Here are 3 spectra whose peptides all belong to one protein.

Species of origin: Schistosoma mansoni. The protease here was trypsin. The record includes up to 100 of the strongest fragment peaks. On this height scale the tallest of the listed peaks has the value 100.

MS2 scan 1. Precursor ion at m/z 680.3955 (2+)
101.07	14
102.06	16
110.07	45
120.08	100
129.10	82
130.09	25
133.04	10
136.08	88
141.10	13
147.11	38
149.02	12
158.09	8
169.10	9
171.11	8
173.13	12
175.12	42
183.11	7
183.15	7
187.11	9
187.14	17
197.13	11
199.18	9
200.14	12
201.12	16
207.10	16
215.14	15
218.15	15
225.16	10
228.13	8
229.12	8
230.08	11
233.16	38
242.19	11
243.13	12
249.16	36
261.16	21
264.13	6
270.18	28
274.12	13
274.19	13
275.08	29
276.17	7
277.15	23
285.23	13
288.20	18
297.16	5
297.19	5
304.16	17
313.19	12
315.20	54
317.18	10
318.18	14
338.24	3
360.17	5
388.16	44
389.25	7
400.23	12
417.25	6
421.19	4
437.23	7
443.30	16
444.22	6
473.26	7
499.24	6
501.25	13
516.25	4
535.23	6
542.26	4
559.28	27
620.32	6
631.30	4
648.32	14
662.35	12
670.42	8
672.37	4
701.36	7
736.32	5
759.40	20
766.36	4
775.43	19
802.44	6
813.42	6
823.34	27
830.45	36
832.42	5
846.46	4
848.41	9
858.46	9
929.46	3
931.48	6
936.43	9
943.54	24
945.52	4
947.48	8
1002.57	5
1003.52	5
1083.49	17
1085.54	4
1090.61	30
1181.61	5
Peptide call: VGIFLC[+57.0215]NLKPAK, 0.99
Interpreted peaks: 120.08 -> F immonium; 129.10 -> a2; 315.20 -> y3; 388.16 -> LC[+57.0215]N internal; 147.11 -> y1; 830.45 -> y7; 1090.61 -> y9; 270.18 -> b3; 130.09 -> y1-NH3; 943.54 -> y8; 201.12 -> y2-NH3; 443.30 -> y4; 218.15 -> y2; 318.18 -> GIF internal; 501.25 -> LC[+57.0215]NL internal; 200.14 -> y2-H2O; 242.19 -> a3; 133.04 -> C(cam) immonium; 670.42 -> y6; 389.25 -> a4; 535.23 -> FLC[+57.0215]N internal; 813.42 -> y7-NH3; 417.25 -> b4; 297.19 -> y3-H2O; 421.19 -> FLC[+57.0215] internal

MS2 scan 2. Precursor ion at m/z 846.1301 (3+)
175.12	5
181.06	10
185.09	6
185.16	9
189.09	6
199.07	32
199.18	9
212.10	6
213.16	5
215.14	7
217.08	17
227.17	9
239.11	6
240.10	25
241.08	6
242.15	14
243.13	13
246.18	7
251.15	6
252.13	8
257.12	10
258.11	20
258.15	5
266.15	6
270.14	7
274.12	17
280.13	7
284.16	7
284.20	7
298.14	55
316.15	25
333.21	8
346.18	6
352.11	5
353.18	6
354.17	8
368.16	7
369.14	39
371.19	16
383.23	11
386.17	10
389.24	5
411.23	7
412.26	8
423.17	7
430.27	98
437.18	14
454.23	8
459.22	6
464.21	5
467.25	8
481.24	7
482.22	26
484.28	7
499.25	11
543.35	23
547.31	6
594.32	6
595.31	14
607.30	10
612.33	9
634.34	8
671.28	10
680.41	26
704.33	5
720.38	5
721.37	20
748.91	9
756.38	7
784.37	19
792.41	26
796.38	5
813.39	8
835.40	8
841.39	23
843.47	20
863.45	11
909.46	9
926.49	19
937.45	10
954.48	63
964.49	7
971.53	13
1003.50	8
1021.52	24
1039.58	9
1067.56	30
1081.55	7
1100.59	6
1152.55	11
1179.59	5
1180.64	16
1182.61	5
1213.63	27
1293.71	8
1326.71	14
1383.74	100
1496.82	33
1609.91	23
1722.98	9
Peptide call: ESVIQQELLLGLNQQYHLPSVK, 0.99
Interpreted peaks: 1383.74 -> y12; 430.27 -> y4; 298.14 -> b3-H2O; 1496.82 -> y13; 199.07 -> b2-H2O; 1213.63 -> y10; 680.41 -> y6; 316.15 -> b3; 1609.91 -> y14; 543.35 -> y5; 843.47 -> y7; 217.08 -> b2; 371.19 -> QEL internal; 1326.71 -> y11; 971.53 -> y8; 499.25 -> IQQE internal; 386.17 -> QQE internal; 1722.98 -> y15; 909.46 -> b8-H2O; 748.91 -> y13++; 333.21 -> y3; 412.26 -> y4-H2O; 284.16 -> PSV internal; 368.16 -> QQE-H2O internal; 246.18 -> y2; 284.20 -> LLG internal; 411.23 -> b4-H2O; 484.28 -> QELL internal; 189.09 -> a2; 353.18 -> QEL-H2O internal; 266.15 -> PSV-H2O internal; 796.38 -> b7-H2O

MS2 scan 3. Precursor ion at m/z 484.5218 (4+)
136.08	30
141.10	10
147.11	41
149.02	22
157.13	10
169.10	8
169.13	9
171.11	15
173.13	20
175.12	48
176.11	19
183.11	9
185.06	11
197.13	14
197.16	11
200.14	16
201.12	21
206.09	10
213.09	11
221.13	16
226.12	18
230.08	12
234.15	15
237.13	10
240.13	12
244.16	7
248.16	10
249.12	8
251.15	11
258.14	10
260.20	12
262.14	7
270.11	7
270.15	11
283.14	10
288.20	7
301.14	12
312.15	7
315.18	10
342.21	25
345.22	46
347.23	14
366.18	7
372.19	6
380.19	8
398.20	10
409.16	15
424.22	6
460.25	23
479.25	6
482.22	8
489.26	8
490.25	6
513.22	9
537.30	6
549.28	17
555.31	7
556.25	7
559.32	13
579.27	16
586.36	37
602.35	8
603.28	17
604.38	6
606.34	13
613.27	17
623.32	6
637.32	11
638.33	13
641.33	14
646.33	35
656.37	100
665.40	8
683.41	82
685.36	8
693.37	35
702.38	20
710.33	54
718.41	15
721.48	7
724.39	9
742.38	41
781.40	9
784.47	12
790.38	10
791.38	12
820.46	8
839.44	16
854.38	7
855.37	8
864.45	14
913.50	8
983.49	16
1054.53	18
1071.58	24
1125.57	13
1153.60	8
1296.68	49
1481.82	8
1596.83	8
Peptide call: KIPDGKPQSAEKPVDIGR, 0.99
Interpreted peaks: 656.37 -> y6; 1296.68 -> y12; 175.12 -> y1; 345.22 -> y3; 1071.58 -> y10; 460.25 -> y4; 641.33 -> PQSAEK internal; 559.32 -> y5; 784.47 -> y7; 398.20 -> PDGK internal; 1596.83 -> y15; 1481.82 -> y14; 913.50 -> y8; 270.11 -> PDG internal; 623.32 -> PDGKPQ internal

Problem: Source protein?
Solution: Putative methionyl-tRNA synthetase (G4V705).

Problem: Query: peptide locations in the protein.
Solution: ESVIQQELLLGLNQQYHLPSVK (47-68), KIPDGKPQSAEKPVDIGR (118-135), VGIFLCNLKPAK (187-198).

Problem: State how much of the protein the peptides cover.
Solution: That is 52 of 298 residues, so 17%.